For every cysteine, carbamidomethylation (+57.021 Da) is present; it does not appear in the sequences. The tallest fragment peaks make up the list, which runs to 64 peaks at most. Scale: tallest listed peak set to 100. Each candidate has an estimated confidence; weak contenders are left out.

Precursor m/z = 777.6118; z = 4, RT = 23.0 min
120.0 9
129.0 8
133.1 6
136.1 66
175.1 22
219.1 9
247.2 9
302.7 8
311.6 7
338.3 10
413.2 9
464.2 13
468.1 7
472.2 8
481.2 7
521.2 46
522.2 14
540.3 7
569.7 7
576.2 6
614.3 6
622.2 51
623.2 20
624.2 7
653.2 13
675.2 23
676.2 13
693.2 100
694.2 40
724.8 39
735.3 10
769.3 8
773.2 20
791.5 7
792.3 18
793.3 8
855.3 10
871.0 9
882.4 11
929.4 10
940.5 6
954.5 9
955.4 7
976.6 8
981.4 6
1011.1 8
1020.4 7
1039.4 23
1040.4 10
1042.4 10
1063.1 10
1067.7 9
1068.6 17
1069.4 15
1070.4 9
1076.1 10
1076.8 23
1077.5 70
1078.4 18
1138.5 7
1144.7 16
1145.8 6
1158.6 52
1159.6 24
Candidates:
  VFVGHLSDVDCVQFHPNSNYVATGSSDR	secure
Modified residues: only the fixed ones; Formula: C134H199N39O45S; Calculated mass: 3106.4203 Da; Mass error: -0.7 ppm; Matched intensity: 61%; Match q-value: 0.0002; Protein: Transcription initiation factor TFIID subunit 5 (Taf5, P49846)
Peak identities:
120.0 9 immonium F
129.0 8 n/a
133.1 6 n/a
136.1 66 immonium Y
175.1 22 y1
219.1 9 a2
247.2 9 b2
302.7 8 n/a
311.6 7 y6^2
338.3 10 n/a
413.2 9 n/a
464.2 13 y4
468.1 7 n/a
472.2 8 n/a
481.2 7 n/a
521.2 46 y5
522.2 14 n/a
540.3 7 b5
569.7 7 n/a
576.2 6 n/a
614.3 6 n/a
622.2 51 y6
623.2 20 y6 isotope
624.2 7 n/a
653.2 13 b6
675.2 23 y7-H2O
676.2 13 n/a
693.2 100 y7
694.2 40 y7 isotope
724.8 39 n/a
735.3 10 n/a
769.3 8 n/a
773.2 20 precursor-H2O^4
791.5 7 n/a
792.3 18 y8
793.3 8 y8 isotope
855.3 10 b8
871.0 9 b15^2
882.4 11 n/a
929.4 10 n/a
940.5 6 n/a
954.5 9 b9
955.4 7 n/a
976.6 8 b17^2
981.4 6 n/a
1011.1 8 n/a
1020.4 7 n/a
1039.4 23 n/a
1040.4 10 n/a
1042.4 10 n/a
1063.1 10 n/a
1067.7 9 n/a
1068.6 17 n/a
1069.4 15 y10 or b10
1070.4 9 n/a
1076.1 10 n/a
1076.8 23 n/a
1077.5 70 y19^2 or b19^2
1078.4 18 n/a
1138.5 7 y11-H2O
1144.7 16 n/a
1145.8 6 n/a
1158.6 52 b20^2
1159.6 24 n/a

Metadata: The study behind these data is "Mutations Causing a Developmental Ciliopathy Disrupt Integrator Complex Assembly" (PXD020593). The study's record names Drosophila melanogaster and Homo sapiens. The proteins underwent trypsin digestion. What were the spectra measured on? Orbitrap Fusion. Fragment m/z values are accurate only to about 0.5.